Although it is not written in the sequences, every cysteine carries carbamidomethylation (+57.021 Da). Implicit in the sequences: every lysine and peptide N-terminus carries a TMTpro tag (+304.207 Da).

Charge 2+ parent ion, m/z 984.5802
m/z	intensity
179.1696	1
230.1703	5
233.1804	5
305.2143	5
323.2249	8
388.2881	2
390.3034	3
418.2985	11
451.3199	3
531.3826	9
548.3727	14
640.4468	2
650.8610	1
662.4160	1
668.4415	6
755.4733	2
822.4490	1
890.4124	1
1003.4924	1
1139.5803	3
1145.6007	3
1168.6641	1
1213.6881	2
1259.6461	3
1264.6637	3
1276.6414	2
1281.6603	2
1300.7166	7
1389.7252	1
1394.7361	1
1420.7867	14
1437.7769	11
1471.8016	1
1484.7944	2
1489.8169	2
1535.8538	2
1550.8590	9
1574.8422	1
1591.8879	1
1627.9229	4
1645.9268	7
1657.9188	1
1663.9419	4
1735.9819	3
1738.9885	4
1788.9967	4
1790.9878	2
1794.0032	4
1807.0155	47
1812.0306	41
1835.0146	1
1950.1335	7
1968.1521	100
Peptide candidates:
* LLHSENYVTKR | 0.90
Mods: only the fixed ones; Elemental formula: C76[13C]14H148N20[15N]4O24; Monoisotopic mass: 1967.1449 Da; Explained intensity: 44%; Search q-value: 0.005; Species: Python bivittatus; Measured neutral mass: 1967.146 Da
Matched peaks: parent 1968.1521 | y9 1437.7769 | b1 418.2985 | y10 1550.8590 | b2 531.3826 | y8 1300.7166 | b3 668.4415 | intact tag 305.2143 | a1 390.3034 | y7 1213.6881 | a3 640.4468 | b4 755.4733 | y8^2 650.8610

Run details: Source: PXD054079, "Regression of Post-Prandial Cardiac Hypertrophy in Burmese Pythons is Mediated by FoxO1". Sample source (organism): Python bivittatus. Recorded for this sample: material: heart ventricle tissue; mixed: pooled feeding timepoints (TMT multiplex). Digestion enzyme: trypsin. Spectra were acquired on Q Exactive HF-X. The software merged each recognised isotope cluster into one peak at charge 1.